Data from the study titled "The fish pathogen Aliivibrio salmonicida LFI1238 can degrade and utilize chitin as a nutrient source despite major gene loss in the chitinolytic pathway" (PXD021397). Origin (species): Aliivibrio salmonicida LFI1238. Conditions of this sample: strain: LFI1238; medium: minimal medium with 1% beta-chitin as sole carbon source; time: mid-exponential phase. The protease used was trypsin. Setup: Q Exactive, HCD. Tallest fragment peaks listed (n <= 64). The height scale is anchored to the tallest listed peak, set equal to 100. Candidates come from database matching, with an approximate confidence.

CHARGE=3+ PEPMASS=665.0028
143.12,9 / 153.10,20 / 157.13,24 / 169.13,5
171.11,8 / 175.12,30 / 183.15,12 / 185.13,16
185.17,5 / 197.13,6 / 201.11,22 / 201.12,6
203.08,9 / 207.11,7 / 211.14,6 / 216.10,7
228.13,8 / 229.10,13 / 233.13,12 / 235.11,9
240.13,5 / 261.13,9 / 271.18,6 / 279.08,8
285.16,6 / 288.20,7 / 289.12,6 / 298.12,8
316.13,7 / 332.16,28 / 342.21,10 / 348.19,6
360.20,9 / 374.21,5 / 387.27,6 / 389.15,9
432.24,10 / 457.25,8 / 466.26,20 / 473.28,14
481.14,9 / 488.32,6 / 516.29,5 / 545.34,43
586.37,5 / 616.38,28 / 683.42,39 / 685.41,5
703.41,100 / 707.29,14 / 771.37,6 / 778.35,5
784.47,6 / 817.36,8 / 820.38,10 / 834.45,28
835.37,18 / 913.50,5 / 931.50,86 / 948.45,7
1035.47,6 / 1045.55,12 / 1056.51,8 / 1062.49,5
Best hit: AIM[+15.9949]MSDLGLNPMSAGTVIR
Conf.: 95%
PTMs: oxidation on M3 | Calculated mass: 1991.9842 Da | Matched intensity: 72% | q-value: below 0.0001 | From protein: Ribosome-recycling factor (frr, B6EK54) | Taxon: Aliivibrio salmonicida | Measured neutral mass: 1991.987 Da | Order taken from the database: A1-I2, M4-L7
Explained peaks: 175.12 [y1] | 288.20 [y2] | 387.27 [y3] | 488.32 [y4] | 545.34 [y5] | 616.38 [y6] | 703.41 [y7] | 834.45 [y8] | 931.50 [y9] | 466.26 [y9++] | 1045.55 [y10] | 185.13 [b2] | 332.16 [b3] | 778.35 [b7] | 835.37 [b8] | 948.45 [b9] | 1062.49 [b10] | 271.18 [y2-NH3] | 685.41 [y7-H2O] | 913.50 [y9-H2O] | 457.25 [y9-H2O++] | 771.37 [b8-CH4SO] | 817.36 [b8-H2O] | 157.13 [a2] | 143.12 [int. LG-CO] | 171.11 [int. LG] | 201.11 [int. PM-CO] | 201.12 [int. TV] | 216.10 [int. SAG] | 228.13 [int. LN] | 229.10 [int. PM] | 233.13 [int. IM[+15.9949]-CO] | 261.13 [int. IM[+15.9949]] | 279.08 [int. M[+15.9949]M] | 285.16 [int. GLN] | 298.12 [int. PMS-H2O] | 316.13 [int. PMS] | 481.14 [int. M[+15.9949]MSD]